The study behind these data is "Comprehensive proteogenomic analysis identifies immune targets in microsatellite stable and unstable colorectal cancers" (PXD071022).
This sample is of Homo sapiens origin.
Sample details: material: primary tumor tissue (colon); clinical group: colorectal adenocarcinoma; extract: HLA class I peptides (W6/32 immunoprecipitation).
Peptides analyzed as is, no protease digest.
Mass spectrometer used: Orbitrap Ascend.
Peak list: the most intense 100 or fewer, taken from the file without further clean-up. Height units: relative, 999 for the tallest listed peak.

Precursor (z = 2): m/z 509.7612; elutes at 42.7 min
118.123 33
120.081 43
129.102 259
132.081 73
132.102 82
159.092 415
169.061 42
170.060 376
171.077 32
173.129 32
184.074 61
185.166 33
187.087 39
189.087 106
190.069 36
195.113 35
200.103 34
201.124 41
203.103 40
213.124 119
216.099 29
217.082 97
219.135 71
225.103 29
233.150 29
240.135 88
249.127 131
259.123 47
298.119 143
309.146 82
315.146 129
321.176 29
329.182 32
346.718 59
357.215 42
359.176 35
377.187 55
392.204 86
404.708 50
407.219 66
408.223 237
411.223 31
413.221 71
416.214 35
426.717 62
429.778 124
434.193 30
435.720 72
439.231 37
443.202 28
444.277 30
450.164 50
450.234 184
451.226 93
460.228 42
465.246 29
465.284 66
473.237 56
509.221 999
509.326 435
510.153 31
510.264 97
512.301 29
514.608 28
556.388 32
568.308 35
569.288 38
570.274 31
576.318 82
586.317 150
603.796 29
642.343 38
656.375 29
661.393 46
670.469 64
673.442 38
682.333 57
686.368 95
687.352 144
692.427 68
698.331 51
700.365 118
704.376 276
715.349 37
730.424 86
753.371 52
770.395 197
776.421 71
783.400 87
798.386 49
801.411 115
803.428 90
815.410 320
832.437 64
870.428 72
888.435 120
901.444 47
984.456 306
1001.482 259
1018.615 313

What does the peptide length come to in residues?
8 residues long.

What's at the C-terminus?
Valine (V)

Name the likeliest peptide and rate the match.
WQQKAQMV - 99%

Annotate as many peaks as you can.
imm. W 159.092; y(2) 249.127; b(2)-NH3 298.119; b(2) 315.146; y(3)-H2O 359.176; y(3) 377.187; b(3) 443.202; b(7)²⁺ 451.226; y(5) 576.318; b(5) 642.343; y(6)-NH3 687.352; y(6) 704.376; b(6)-NH3 753.371; b(6) 770.395; y(7)-NH3 815.410; y(7) 832.437; b(7) 901.444

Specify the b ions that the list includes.
b2, b3, b5, b6 and b7.

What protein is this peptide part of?
Moesin (MSN, P26038), residues 445 to 452.

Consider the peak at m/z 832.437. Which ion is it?
m/z 832.437 represents y(7), namely the last 7 residues (QQKAQMV), charge 1+.

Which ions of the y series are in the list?
y2, y3, y5, y6 and y7.